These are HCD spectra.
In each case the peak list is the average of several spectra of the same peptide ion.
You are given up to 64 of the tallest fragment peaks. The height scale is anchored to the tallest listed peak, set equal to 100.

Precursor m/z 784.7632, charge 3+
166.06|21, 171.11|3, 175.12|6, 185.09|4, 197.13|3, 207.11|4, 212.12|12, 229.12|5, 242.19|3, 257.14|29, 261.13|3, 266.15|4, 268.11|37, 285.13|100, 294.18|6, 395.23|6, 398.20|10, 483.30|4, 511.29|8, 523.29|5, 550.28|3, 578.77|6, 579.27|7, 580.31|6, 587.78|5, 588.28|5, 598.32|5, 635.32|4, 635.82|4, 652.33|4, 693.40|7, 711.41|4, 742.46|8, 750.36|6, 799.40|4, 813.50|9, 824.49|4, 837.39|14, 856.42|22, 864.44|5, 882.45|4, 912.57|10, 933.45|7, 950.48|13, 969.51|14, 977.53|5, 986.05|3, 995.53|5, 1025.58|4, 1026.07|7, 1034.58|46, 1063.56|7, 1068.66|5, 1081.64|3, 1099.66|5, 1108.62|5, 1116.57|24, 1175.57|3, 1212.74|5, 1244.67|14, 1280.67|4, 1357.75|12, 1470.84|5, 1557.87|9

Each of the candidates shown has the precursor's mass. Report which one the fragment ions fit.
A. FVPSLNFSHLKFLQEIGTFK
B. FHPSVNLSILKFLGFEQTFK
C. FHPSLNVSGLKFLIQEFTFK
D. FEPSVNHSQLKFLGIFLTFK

B, which is FHPSVNLSILKFLGFEQTFK.

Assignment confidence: very strong, 99%
Assigned peaks: 285.13 (b2+); 1034.58 (y18++); 257.14 (a2+); 1116.57 (y9+); 856.42 (y7+); 1244.67 (y10+); 969.51 (y8+); 1357.75 (y11+); 398.20 (internal PSVN); 1557.87 (y13+); 511.29 (internal PSVNL); 1026.07 (y18-NH3++); 294.18 (y2+); 395.23 (y3+); 1108.62 (b10+); 598.32 (internal PSVNLS); 977.53 (b9-H2O+); 864.44 (b8-H2O+); 1470.84 (y12+); 523.29 (y4+); 995.53 (b9+); 652.33 (y5+); 1025.58 (y18-H2O++); 185.09 (internal PS); 882.45 (b8+); 799.40 (y6+); 550.28 (b5-H2O+); 171.11 (internal LG); 242.19 (internal LK); 986.05 (y17++)